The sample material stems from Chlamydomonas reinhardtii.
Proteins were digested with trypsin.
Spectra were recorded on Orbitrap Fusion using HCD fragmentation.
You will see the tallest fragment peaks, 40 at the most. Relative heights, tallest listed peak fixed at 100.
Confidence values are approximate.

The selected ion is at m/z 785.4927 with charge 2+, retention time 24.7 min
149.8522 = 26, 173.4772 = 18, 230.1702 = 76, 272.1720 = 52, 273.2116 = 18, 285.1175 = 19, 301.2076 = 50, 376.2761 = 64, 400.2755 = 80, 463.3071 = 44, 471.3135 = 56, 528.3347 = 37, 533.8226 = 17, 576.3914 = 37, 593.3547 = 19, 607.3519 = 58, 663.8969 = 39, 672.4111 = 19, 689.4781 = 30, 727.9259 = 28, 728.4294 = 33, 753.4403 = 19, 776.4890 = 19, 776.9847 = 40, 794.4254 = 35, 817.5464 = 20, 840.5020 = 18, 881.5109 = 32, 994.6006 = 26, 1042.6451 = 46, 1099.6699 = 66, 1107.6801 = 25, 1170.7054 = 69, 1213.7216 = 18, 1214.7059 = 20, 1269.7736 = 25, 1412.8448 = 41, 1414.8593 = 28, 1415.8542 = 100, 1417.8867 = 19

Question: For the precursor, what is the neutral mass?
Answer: That works out to 1568.971 Da: (m/z − 1.00728) × 2.

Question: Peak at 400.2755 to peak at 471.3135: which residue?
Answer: Gap of 71.0380 observed, consistent with residue mass 71.0371 for alanine (A).

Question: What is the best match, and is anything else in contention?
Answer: (tmt)-AVAGPQQLLSK(tmt)
Confidence in the match: firm

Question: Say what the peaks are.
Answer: {"tag ion": 230.1702, "a_1": 273.2116, "b_1": 301.2076, "y_1": 376.2761, "b_2": 400.2755, "y_2": 463.3071, "b_3": 471.3135, "b_4": 528.3347, "y_3": 576.3914, "y_4": 689.4781, "b_6": 753.4403, "p-H2O^2+": 776.4890, "p-NH3^2+": 776.9847, "b_7": 881.5109, "y_7": 1042.6451, "y_8": 1099.6699, "b_9": 1107.6801, "y_9": 1170.7054, "y_10": 1269.7736}

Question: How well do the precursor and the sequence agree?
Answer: That is an error of +3.4 ppm, since the calculated m/z is 785.4901.

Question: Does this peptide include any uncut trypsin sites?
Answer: No.

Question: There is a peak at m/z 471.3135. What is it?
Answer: m/z 471.3135 is b_3: the first 3 residues (AVA), charge 1+.